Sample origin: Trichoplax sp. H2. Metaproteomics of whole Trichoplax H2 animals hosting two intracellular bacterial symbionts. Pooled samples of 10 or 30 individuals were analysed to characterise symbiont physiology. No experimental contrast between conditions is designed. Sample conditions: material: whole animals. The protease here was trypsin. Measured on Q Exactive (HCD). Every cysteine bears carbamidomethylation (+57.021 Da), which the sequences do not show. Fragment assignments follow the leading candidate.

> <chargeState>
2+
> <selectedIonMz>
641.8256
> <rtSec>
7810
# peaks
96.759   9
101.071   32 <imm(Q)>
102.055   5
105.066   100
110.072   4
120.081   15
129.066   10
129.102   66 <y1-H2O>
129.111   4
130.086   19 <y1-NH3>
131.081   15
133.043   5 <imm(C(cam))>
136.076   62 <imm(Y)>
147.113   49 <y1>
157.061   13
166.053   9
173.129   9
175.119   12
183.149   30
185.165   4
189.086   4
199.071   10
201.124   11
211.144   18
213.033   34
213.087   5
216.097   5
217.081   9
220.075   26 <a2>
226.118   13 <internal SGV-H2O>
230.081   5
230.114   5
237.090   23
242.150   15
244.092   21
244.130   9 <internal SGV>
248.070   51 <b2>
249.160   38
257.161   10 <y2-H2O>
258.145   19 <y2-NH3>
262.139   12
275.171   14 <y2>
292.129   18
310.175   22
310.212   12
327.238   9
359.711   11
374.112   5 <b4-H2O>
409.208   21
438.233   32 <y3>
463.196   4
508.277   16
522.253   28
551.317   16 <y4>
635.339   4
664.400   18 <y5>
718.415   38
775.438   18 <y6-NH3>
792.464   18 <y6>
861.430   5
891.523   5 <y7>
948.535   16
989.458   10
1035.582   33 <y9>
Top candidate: SCSGVQLLYQK
P(correct): 0.99
Calculated monoisotopic mass: 1281.6387 Da
Error: -1.6 ppm
Intensity explained: 44%
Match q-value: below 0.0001
Source protein: MHD domain-containing protein (TRIADDRAFT_64000, B3RZ74)
Residues: 327-337
Residues whose order the peaks leave open: S1-C2, S3-G4